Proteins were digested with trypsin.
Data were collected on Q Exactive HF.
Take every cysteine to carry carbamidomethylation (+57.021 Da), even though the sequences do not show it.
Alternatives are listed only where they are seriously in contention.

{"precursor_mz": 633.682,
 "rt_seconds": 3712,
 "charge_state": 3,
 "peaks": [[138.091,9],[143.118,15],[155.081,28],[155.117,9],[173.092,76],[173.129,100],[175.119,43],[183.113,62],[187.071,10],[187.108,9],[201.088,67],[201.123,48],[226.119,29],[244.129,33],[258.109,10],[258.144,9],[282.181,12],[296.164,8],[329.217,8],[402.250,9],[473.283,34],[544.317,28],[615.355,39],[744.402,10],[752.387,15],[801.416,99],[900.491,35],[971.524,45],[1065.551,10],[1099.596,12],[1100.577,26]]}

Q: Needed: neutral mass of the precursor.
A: Using (m/z − 1.00728) × 3, the mass is 1898.024 Da.

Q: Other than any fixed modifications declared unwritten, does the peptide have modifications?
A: Negative.

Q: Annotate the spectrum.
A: internal-EA-CO (173.09); a2 (173.13); y1 (175.12); b2-H2O (183.11); internal-GE (187.07); internal-VS (187.11); internal-EA (201.09); b2 (201.12); internal-DK (244.13); internal-GEA (258.11); internal-SGI (258.14); b3-H2O (282.18); y3 (402.25); y4 (473.28); y5 (544.32); y6 (615.36); y7 (744.40); y8 (801.42); y9 (900.49); y10 (971.52); y11 (1099.60)

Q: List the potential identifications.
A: VTVSGIDKQAVGEAAANIR
Confidence: 99%

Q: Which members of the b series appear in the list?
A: b2.

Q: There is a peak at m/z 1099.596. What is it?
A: The signal at m/z 1099.596 corresponds to y11, namely the last 11 residues (QAVGEAAANIR), charge 1+.